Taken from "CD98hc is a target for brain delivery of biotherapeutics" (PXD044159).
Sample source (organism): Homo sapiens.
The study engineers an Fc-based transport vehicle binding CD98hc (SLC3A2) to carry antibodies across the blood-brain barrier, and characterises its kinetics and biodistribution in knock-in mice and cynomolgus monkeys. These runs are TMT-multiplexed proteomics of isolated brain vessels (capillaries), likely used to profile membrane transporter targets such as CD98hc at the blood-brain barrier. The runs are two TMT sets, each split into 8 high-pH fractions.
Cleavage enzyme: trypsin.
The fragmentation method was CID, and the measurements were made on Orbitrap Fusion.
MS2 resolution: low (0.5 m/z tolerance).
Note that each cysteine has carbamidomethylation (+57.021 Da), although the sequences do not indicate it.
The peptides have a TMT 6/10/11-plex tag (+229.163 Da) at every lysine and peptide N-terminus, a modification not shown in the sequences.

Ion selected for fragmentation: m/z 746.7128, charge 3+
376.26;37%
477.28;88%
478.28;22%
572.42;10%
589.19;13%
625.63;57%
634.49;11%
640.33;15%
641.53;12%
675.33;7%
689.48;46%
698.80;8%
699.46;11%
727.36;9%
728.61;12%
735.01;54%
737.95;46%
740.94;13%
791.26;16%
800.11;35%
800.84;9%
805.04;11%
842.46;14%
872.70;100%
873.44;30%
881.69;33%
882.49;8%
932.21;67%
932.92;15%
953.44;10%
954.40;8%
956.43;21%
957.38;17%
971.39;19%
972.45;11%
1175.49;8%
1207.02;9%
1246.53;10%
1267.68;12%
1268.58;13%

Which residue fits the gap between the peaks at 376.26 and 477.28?
The residue mass of threonine (T) is 101.05, which matches the gap of 101.02.

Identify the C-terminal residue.
Lysine [K].

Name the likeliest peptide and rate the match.
FVSDYDPTIEDSYTK
Confidence in the match: 99%

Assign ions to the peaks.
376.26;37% y1
477.28;88% y2
478.28;22% y2 iso1
572.42;10% unknown
589.19;13% unknown
625.63;57% b9-H2O^2+
634.49;11% b9^2+
640.33;15% y3
641.53;12% unknown
675.33;7% unknown
689.48;46% unknown
698.80;8% b10^2+
699.46;11% y10^2+
727.36;9% y4
728.61;12% unknown
735.01;54% unknown
737.95;46% unknown
740.94;13% p-H2O^3+
791.26;16% unknown
800.11;35% b12^2+
800.84;9% unknown
805.04;11% unknown
842.46;14% y5
872.70;100% unknown
873.44;30% unknown
881.69;33% b13^2+ or y13^2+
882.49;8% unknown
932.21;67% b14^2+
932.92;15% unknown
953.44;10% y6-H2O
954.40;8% unknown
956.43;21% b6
957.38;17% unknown
971.39;19% y6
972.45;11% y6 iso1
1175.49;8% unknown
1207.02;9% unknown
1246.53;10% unknown
1267.68;12% b9
1268.58;13% unknown